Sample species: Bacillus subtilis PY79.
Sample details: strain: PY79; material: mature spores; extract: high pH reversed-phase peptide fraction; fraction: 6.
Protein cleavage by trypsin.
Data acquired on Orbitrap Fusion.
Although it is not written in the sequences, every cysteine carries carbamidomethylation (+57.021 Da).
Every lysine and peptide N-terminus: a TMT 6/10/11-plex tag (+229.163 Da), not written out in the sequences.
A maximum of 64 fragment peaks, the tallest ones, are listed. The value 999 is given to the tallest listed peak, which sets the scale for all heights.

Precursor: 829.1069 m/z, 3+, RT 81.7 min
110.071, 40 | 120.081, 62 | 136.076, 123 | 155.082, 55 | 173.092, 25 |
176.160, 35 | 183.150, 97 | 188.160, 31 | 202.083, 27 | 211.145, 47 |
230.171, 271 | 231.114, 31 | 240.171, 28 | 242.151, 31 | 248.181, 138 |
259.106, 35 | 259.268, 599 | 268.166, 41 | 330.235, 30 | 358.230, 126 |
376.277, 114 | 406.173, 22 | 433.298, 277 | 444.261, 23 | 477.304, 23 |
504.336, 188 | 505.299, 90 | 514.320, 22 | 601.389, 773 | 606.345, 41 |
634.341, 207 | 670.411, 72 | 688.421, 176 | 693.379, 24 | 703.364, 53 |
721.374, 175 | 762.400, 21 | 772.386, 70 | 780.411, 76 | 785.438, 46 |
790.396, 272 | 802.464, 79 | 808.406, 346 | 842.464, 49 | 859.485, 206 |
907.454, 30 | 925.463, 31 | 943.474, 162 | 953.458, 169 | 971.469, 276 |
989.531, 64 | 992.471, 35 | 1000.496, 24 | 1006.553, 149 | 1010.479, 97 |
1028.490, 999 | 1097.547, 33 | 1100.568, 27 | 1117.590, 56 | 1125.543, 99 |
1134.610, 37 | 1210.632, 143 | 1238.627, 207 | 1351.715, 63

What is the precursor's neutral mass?
That works out to 2484.299 Da: (m/z − 1.00728) × 3.

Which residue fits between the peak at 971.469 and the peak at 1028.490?
The gap equals 57.021 and corresponds to glycine (G), which has a residue mass of 57.021.

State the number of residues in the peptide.
Length: 19 residues.

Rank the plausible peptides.
QFESSYGPLLQFGNSPAGK
Estimated confidence: near certain, 99%
Other possibilities: n/a

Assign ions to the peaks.
1028.490 → b7
601.389 → y4
808.406 → b5
433.298 → y2
971.469 → b6
790.396 → b5-18
230.171 → cleaved tag
634.341 → b3
1238.627 → b9
859.485 → y7
504.336 → y3
688.421 → y5
721.374 → b4
953.458 → b6-18
943.474 → a6
1006.553 → y8
1210.632 → a9
358.230 → b1
136.076 → Imm-Y
376.277 → y1
1125.543 → b8
1010.479 → b7-18
183.150 → internal-PL-28
505.299 → b2
802.464 → y6
780.411 → a5
670.411 → y5-18
989.531 → y8-17
1351.715 → b10
120.081 → Imm-F
1117.590 → y9-17
155.082 → internal-GP
703.364 → b4-18
842.464 → y7-17
211.145 → internal-PL
785.438 → y6-17
268.166 → internal-GPL
606.345 → a3
1134.610 → y9
259.106 → internal-GNS
1097.547 → a8
242.151 → internal-LQ
330.235 → a1
202.083 → internal-NS
693.379 → a4
1000.496 → a7
477.304 → a2
406.173 → internal-FGNS

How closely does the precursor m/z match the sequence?
theoretical_mz=829.1091; error=-2.7 ppm.